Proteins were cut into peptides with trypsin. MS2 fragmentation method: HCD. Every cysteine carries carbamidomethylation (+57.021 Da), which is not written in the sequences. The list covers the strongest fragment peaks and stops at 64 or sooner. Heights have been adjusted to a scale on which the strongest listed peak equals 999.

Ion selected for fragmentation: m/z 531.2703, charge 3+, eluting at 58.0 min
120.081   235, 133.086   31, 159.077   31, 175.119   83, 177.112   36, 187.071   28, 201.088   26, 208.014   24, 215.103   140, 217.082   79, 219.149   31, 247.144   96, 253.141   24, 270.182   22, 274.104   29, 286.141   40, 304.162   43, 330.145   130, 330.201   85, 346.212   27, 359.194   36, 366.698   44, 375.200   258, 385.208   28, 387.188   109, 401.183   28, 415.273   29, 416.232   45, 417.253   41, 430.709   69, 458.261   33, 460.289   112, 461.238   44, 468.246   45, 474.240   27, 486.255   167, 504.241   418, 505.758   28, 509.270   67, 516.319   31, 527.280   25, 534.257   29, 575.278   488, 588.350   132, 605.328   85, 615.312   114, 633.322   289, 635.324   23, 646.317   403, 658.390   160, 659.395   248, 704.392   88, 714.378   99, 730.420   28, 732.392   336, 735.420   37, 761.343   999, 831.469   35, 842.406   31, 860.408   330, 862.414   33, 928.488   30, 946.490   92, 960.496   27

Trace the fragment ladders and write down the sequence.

At charge 3+, a precursor m/z of 531.2703 gives a neutral mass of 1590.789 Da.

The y series goes from the C-terminus, and its starting value is water plus a proton (19.018):
y1 175.119: +156.101 = R
y2 304.162: +129.043 = E
y3 375.200: +71.038 = A
y4 504.241: +129.041 = E
y5 575.278: +71.037 = A
y6 646.317: +71.039 = A
y7 761.343: +115.026 = D
y8 860.408: +99.065 = V
End of the y ladder to MH+: 731.39 = an open gap

Here is the b series, read from the N-terminus and starting from a proton (1.007):
b2 217.082: +216.075 = possibly D + T, or E + S (order not shown)
b3 274.104: +57.022 = G
b4 387.188: +113.084 = L/I
b5 486.255: +99.067 = V
b6 633.322: +147.067 = F
b7 732.392: +99.070 = V
b8 831.469: +99.077 = V
b9 946.490: +115.021 = D

That gives {216.075}GLVFVVDAAEAER; these steps do not settle the rest. Mass does not tell L from I, so L stands for either.

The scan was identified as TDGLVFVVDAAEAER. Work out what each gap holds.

216.075 = TD (calculated 216.075)
Calculated mass 1590.789 Da; observed 1590.789 Da.

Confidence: very high
Annotated peaks:
y1	175.119
y2	304.162
y3	375.200
y4	504.241
y5	575.278
y6	646.317
y7	761.343
y8	860.408
y8^2+	430.709
b2	217.082
b3	274.104
b4	387.188
b5	486.255
b6	633.322
b7	732.392
b8	831.469
b9	946.490
y8-18	842.406
b5-18	468.246
b6-18	615.312
b7-18	714.378
a4	359.194
a5	458.261
a6	605.328
DA-28 internal	159.077
DA internal	187.071
AE internal	201.088
VD internal	215.103
VF-28 internal	219.149
VF internal	247.144
GLV internal	270.182
DGL internal	286.141
VFV internal	346.212
DGLV internal	385.208
GLVF internal	417.253
FVVD internal	461.238
immonium F	120.081